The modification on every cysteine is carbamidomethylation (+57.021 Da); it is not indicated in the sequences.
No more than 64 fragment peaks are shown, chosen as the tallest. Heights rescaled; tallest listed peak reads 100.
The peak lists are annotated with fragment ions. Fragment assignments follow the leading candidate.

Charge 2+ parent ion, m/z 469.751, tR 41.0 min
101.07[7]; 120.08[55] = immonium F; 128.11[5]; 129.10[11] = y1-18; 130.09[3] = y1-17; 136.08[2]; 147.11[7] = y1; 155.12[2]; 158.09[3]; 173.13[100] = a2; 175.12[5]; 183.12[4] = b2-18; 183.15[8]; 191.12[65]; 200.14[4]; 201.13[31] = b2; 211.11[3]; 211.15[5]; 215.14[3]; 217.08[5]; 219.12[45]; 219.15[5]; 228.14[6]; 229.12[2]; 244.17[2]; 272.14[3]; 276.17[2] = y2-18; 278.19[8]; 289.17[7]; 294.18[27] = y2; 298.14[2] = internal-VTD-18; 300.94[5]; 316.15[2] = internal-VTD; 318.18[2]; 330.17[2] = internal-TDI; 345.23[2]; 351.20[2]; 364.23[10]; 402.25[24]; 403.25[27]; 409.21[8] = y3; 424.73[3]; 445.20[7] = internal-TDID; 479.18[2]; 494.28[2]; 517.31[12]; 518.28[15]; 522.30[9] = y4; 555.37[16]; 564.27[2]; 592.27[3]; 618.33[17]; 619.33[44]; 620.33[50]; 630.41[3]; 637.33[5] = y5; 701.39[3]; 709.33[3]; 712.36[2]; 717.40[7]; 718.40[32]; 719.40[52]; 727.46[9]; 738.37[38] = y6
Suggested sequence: TVTDIDFK
P(correct): 0.99
Other contenders: -
Modified residues: none | Molecular formula: C42H67N9O15 | Theoretical neutral mass: 937.4757 Da | Bond coverage: 6 of 7 | Protein match: Oleate hydratase (RAK27_11635, A0AAW9K542) | Residues: 275-282 | Taxon: Carnobacterium maltaromaticum | Measured neutral mass: 937.487 Da

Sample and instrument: Sample details: material: bacterial cells; medium: meat simulation medium; time: exponential growth phase. Cleaved with trypsin. Data were collected with HCD fragmentation on Q Exactive HF-X.